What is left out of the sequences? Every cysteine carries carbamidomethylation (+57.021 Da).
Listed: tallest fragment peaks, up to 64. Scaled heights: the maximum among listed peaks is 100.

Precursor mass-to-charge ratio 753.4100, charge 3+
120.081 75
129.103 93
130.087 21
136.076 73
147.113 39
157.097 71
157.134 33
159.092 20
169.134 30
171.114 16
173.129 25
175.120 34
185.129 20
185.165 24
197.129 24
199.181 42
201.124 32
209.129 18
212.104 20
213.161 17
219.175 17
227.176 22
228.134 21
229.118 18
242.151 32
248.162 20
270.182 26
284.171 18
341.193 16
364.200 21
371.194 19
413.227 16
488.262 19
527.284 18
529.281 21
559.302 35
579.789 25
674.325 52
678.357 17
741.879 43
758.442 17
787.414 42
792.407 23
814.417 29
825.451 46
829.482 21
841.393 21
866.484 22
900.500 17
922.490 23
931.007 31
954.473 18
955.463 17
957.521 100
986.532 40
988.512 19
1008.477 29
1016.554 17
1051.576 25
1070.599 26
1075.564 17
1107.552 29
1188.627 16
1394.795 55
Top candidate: [Carbamyl]-LLQELSHPNIIGLLDAFGHK
Probability: 90%
Modified residues: carbamylation on the N-terminus
Chemical formula: C103H164N28O29
Theoretical neutral mass: 2257.2219 Da
Mass error: -6.1 ppm
Intensity explained: 61%
Species: Homo sapiens
Fragment ions: imm F 120.08; a1 129.10; y1-NH3 130.09; y1 147.11; b1 157.10; internal IG 171.11; internal LS-CO 173.13; internal II-CO 199.18; internal LS 201.12; internal PN 212.10; internal II 227.18; internal NI 228.13; internal LD 229.12; internal LQ 242.15; b2 270.18; y2 284.17; y3 341.19; internal LQE 371.19; y4 488.26; b4 527.28; b9-H2O++ 529.28; y5 559.30; y6 674.33; y7 787.41; y16++ 866.48; y8 900.50; y17-NH3++ 922.49; y17++ 931.01; y9 957.52; y18-NH3++ 986.53; y19++ 1051.58; y10 1070.60; b9 1075.56; b10 1188.63; y13 1394.80

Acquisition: Organism(s): Homo sapiens. Digestion protease: trypsin. Peptide fragmentation: HCD.